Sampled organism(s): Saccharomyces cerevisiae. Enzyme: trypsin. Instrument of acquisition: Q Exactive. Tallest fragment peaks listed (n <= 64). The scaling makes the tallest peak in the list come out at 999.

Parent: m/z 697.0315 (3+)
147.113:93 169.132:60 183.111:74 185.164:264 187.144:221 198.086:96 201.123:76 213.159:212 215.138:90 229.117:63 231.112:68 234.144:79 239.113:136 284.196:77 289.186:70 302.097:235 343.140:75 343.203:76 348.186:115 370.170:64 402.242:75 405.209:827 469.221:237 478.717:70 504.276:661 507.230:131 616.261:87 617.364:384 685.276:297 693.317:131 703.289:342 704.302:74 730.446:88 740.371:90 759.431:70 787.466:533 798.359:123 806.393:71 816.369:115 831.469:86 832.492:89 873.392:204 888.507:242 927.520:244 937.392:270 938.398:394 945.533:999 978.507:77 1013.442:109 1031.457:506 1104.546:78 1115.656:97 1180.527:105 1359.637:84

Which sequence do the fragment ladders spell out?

Precursor neutral mass is 2088.073 Da (m/z 697.0315, charge state 3+).

y series, C-terminal end first, starting from the mass of water plus a proton (19.018):
y1 147.113: +128.095 = K
y2 234.144: +87.031 = S
y3 348.186: +114.042 = N
y4 405.209: +57.023 = G
y5 504.276: +99.067 = V
y6 617.364: +113.088 = L/I
y7 730.446: +113.082 = L/I
y8 787.466: +57.020 = G
y9 888.507: +101.041 = T
y10 945.533: +57.026 = G
Between the last y ion and the whole peptide (MH+): 1143.55 = a gap that this step does not resolve

We read the b series from the N-terminus, starting from a proton (1.007):
b2 239.113: +238.106 = a gap, perhaps H + T
b4 469.221: +230.108 = a gap, perhaps E + T, or M + V
b5 616.261: +147.040 = M(+15.99)
b6 703.289: +87.028 = S
b7 816.369: +113.080 = L/I
b8 873.392: +57.023 = G
b10 1031.457: +158.065 = a gap, perhaps A + S, or G + T
b(n) 1359.637: +328.180 = a gap that this step does not resolve

Between the cleavages of b 1031.457 and y 945.533, by the precursor mass: 113.10 = L/I

Partial sequence: [238.106][230.108]M(ox)SLG[158.065]LGTGLLVGNSK. Mass does not tell L from I, so L stands for either.

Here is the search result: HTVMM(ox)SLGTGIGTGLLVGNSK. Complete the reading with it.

238.106: HT, 238.107 by calculation
230.108: VM, 230.109 by calculation
158.065: TG, 158.069 by calculation
The whole peptide comes to 2088.071 Da, against 2088.073 measured.

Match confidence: fairly high, 90%
Alternatives: HTVM(ox)MSLGTGIGTGLLVGNSK (very low, 5%)
Peaks accounted for for the leading candidate:
ion	m/z
y1	147.113
y2	234.144
y3	348.186
y4	405.209
y5	504.276
y6	617.364
y7	730.446
y8	787.466
y9	888.507
y10	945.533
b2	239.113
b4	469.221
b5	616.261
b6	703.289
b7	816.369
b8	873.392
b10	1031.457
b14	1359.637
y10-H2O	927.520
b6-H2O	685.276
b6-H2O++	343.140
b7-H2O	798.359
b9-H2O++	478.717
b10-H2O	1013.442
b10-H2O++	507.230
internal TV-H2O	183.111
internal LV-CO	185.164
internal TV	201.123
internal LV	213.159
internal GLL	284.196